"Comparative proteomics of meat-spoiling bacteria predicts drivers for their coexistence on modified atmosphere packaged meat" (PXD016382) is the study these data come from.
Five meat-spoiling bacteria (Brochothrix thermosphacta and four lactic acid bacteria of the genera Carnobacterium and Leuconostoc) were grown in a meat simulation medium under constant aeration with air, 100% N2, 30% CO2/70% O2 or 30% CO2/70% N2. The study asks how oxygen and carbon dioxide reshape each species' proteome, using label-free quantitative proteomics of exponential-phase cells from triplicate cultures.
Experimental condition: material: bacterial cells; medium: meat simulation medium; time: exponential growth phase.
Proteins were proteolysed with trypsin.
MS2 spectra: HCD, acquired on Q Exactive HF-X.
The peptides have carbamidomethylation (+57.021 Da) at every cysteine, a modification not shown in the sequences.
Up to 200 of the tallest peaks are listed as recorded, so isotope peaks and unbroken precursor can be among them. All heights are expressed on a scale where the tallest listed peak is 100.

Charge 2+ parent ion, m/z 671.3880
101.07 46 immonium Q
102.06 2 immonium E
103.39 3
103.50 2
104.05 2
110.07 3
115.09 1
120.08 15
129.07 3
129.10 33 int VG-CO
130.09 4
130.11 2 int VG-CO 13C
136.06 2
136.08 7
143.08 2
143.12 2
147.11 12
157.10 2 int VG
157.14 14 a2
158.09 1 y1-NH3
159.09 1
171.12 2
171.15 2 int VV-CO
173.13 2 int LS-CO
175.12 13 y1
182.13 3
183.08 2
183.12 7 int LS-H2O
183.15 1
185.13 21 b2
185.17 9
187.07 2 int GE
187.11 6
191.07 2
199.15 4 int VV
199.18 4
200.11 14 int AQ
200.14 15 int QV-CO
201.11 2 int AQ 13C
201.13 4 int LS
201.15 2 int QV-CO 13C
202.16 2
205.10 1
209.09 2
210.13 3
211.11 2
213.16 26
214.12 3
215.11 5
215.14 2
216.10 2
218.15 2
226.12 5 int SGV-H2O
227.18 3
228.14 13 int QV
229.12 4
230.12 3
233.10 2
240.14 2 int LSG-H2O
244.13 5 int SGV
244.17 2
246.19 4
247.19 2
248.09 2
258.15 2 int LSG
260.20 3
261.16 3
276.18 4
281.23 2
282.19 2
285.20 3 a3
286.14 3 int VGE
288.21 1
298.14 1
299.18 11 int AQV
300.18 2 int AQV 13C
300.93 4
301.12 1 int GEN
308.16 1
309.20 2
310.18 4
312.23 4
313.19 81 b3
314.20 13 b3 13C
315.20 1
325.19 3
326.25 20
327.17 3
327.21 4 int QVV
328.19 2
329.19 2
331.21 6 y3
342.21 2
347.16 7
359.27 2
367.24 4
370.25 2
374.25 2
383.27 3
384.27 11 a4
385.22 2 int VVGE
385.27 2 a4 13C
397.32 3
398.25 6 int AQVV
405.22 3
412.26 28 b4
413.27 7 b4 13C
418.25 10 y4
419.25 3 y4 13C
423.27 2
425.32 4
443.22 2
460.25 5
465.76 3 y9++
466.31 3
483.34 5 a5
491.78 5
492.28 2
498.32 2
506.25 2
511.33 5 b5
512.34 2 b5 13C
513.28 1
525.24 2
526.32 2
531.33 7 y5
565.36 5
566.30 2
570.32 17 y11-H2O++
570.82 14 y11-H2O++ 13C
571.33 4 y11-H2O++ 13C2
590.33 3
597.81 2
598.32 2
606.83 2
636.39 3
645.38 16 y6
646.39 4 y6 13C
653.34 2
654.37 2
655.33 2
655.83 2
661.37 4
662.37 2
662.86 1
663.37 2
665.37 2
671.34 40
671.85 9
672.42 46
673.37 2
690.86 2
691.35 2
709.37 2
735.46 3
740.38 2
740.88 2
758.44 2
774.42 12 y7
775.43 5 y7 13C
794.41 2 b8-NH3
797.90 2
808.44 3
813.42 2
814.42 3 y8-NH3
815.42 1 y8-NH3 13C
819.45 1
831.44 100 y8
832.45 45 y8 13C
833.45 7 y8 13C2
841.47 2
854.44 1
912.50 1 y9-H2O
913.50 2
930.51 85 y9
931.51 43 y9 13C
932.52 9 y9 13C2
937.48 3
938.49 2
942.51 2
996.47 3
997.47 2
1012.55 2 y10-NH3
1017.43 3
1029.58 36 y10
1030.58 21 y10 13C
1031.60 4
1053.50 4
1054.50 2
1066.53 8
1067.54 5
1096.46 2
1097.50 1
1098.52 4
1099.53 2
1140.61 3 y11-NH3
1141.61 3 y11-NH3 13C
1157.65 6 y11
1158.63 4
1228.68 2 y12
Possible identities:
* LAQVVGENLSGVR	99%
Modifications: none
Elemental formula: C57H100N18O19
Intensity explained: 64%
Backbone bonds with an ion: 11 of 12
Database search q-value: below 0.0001